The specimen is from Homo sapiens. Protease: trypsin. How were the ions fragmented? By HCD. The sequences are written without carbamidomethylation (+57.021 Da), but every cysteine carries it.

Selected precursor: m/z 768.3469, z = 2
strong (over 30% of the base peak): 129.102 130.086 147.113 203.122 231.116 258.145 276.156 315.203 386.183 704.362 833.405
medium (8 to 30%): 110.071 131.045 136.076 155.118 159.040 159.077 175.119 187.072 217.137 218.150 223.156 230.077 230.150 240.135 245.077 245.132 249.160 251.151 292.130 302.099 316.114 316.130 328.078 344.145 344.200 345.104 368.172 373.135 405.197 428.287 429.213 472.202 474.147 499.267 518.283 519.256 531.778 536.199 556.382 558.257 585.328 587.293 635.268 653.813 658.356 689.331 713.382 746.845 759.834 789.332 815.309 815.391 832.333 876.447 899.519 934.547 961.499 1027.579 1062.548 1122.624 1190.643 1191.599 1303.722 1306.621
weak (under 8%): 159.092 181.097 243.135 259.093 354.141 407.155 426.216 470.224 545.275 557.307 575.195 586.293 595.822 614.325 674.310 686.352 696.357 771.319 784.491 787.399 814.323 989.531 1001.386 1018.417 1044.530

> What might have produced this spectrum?
* [+43.0058]-DADETKEWIEEK (99%)

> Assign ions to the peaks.
y1-H2O = 129.102, y1-NH3 = 130.086, a1 = 131.045, y1 = 147.113, b1 = 159.040, Imm-W = 159.092, b2 = 230.077, y2-H2O = 258.145, y2 = 276.156, internal-ADE = 316.114, b3 = 345.104, y3 = 405.197, internal-EWI = 429.213, b4 = 474.147, y4 = 518.283, y8²⁺ = 531.778, internal-TKEW = 545.275, internal-KEWI = 557.307, internal-EWIE = 558.257, b5 = 575.195, y9-H2O²⁺ = 587.293, y10²⁺ = 653.813, y5-H2O = 686.352, y11²⁺ = 689.331, y5 = 704.362, precursor-NH3²⁺ = 759.834, b7-H2O = 814.323, b7-NH3 = 815.309, y6-H2O = 815.391, b7 = 832.333, y6 = 833.405, y7 = 961.499, b8-NH3 = 1001.386, b8 = 1018.417, y8-H2O = 1044.530, y8 = 1062.548, y9 = 1191.599, y10 = 1306.621

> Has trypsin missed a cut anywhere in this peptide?
1, after K6.

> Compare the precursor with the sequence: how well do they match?
We calculate m/z 768.3466, so the error is +0.3 ppm.

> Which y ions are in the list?
y1, y2, y3, y4, y5, y6, y7, y8, y9, y10 and y11.